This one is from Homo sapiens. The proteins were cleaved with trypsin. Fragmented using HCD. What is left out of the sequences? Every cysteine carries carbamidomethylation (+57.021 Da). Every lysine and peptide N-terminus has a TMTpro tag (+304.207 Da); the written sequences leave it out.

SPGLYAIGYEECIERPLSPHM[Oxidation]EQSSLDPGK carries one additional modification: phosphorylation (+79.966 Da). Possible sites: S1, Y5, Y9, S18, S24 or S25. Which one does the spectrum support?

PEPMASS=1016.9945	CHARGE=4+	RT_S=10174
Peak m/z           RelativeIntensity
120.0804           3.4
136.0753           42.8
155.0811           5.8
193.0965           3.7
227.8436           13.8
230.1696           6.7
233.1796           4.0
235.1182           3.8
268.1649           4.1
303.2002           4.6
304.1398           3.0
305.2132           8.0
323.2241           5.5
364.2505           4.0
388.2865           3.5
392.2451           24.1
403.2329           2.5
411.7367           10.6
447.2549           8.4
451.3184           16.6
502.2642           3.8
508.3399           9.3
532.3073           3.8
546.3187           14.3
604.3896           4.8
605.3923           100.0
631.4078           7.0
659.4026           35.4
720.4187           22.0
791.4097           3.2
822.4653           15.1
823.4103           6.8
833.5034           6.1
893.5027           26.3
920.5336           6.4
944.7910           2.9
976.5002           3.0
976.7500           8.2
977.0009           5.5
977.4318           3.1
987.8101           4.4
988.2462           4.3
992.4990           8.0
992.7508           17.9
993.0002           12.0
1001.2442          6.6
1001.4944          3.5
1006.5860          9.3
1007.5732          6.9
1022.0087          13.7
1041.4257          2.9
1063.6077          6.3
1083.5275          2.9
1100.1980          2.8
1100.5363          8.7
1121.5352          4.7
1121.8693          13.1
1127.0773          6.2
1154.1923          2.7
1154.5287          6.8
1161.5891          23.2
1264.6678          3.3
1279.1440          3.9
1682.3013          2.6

S18 carries the modification: SPGLYAIGYEECIERPLS[Phospho]PHM[Oxidation]EQSSLDPGK. Fits S18, not S24: y12++ at 823.4103, y7 at 1007.5732 and y9 at 1264.6678. y12++ at 823.4103, y6 at 920.5336 and y7 at 1007.5732 can be matched with the modification on S18, but not with it on S25. When tested against b15++ at 1022.0087 and b17++ at 1127.0773, the placement at S18 holds and the placement at Y9 does not.

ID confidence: very high
Marked peaks: 605.3923 = y3 | 136.0753 = imm Y | 659.4026 = b4 | 893.5027 = b6 | 392.2451 = b1 | 1161.5891 = b18-H3PO4++ | 720.4187 = y4 | 992.7508 = prec-H3PO4++++ 13C | 451.3184 = y1 | 822.4653 = b5 | 546.3187 = b3 | 1022.0087 = b15++ | 993.0002 = prec-H3PO4++++ 13C2 | 1006.5860 = b7 | 508.3399 = y2 | 305.2132 = intact tag | 992.4990 = prec-H3PO4++++ | 631.4078 = a4 | 1007.5732 = y7 | 823.4103 = y12++ | 1154.5287 = b27+++ 13C | 920.5336 = y6 | 1063.6077 = b8 | 1127.0773 = b17++ | 833.5034 = y5 | 155.0811 = internal-PG | 303.2002 = y3++ | 268.1649 = internal-PGL | 364.2505 = a1 | 502.2642 = internal-PGLYA | 235.1182 = internal-PH | 1264.6678 = y9 | 791.4097 = y12-CH4SO++ | 1154.1923 = b27+++